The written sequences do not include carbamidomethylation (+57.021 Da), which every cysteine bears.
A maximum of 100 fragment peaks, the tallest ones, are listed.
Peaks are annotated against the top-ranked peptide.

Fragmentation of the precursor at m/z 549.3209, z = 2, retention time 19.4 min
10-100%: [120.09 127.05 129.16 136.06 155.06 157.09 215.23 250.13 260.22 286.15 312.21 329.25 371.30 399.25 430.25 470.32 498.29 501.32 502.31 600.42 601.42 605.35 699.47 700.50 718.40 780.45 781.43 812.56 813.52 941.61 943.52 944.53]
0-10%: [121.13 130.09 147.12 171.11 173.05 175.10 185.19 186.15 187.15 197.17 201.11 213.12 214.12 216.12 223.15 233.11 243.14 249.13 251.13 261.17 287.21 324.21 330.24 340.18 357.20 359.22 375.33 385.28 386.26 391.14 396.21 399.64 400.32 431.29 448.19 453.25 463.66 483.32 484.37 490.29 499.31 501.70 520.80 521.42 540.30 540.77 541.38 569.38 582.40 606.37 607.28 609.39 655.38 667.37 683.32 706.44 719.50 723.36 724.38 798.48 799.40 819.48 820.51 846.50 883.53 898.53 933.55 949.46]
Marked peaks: [(600.42, "y6"), (699.47, "y7"), (286.15, "b3"), (501.32, "y5"), (129.16, "a2"), (601.42, "y6 13C"), (700.50, "y7 13C"), (157.09, "b2"), (399.25, "b4"), (430.25, "y4"), (812.56, "y8"), (329.25, "y3"), (498.29, "b5"), (941.61, "y9"), (813.52, "y8 13C"), (470.32, "a5"), (371.30, "a4"), (312.21, "y3-NH3"), (215.23, "y2-NH3"), (431.29, "y4 13C"), (483.32, "y5-H2O"), (582.40, "y6-H2O"), (175.10, "y1"), (499.31, "b5 13C")]
Rank 1: GVEIVVATPGR 0.99
Monoisotopic mass: 1096.6241 Da
Precursor error: +2.9 ppm
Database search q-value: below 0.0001
Source protein: DEAD/DEAH box helicase domain protein (Nmar_1182, A9A5S3)
Location: 119-129
Taxon: Nitrosopumilus maritimus
Precursor neutral mass: 1096.627 Da
Residues the ladder does not order: G1-V2, P9-G10

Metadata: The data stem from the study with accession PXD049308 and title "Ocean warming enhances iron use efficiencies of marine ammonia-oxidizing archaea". Species: Nitrosopumilus maritimus SCM1. Enzyme used for proteolysis: trypsin. Acquisition instrument: Orbitrap Fusion. Low-resolution MS/MS; allow 0.5 m/z on fragment masses.